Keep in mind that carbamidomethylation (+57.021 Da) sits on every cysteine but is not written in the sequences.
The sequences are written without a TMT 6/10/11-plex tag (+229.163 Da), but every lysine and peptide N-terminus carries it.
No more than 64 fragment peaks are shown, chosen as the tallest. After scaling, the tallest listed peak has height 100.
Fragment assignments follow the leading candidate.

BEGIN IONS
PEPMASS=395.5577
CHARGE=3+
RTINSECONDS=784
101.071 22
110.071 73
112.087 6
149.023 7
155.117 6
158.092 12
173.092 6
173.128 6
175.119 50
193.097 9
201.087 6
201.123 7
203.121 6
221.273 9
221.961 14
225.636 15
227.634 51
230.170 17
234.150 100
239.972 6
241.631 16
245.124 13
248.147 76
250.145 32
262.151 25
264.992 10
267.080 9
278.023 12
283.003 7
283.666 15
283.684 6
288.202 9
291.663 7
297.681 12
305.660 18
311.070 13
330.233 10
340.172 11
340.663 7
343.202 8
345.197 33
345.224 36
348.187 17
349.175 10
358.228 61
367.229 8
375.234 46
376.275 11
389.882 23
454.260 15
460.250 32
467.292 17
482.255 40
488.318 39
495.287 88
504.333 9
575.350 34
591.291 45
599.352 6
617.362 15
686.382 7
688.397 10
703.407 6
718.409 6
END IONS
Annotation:
ion	m/z
y1	175.12
y2	262.15
y3	375.23
y4	488.32
y5	575.35
y6	703.41
b1	345.20
b2	482.26
b2^2+	241.63
b3^2+	305.66
b4^2+	349.18
y1-NH3	158.09
y2-NH3	245.12
y6-NH3	686.38
y6-H2O^2+	343.20
b4-H2O^2+	340.17
b4-NH3^2+	340.66
a2	454.26
parent-NH3^3+	389.88
Imm-Q	101.07
Imm-H	110.07
Imm-R-NH3	112.09
cleaved tag	230.17
Potential peptides: {"DHQSLLSR": "secure, 99%"}
Modifications: only the fixed ones | Calculated mass: 1183.6512 Da | Share of listed intensity explained: 39% | Backbone bonds with an ion: 7 of 7 | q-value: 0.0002 | Measured neutral mass: 1183.651 Da | Stretches of unproven order: none

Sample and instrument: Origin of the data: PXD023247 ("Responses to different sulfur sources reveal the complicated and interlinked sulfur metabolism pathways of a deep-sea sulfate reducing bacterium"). Organism(s): Oceanidesulfovibrio marinus. A sulfate-reducing bacterium isolated from deep-sea cold seep sediment was grown in sulfate-reducing medium with different added sulfur sources (sulfate, thiosulfate, sulfite, sulfide) or incubated in situ at a cold seep versus the laboratory, and its proteome was compared by TMT-labelled quantitative proteomics. The runs are high-pH reverse-phase fractions of a pooled TMT-labelled peptide mixture. Sample details: run type: fraction series; strain: CS1; material: cells. Proteolytic enzyme: trypsin. Instrument and fragmentation method: Q Exactive Plus, HCD.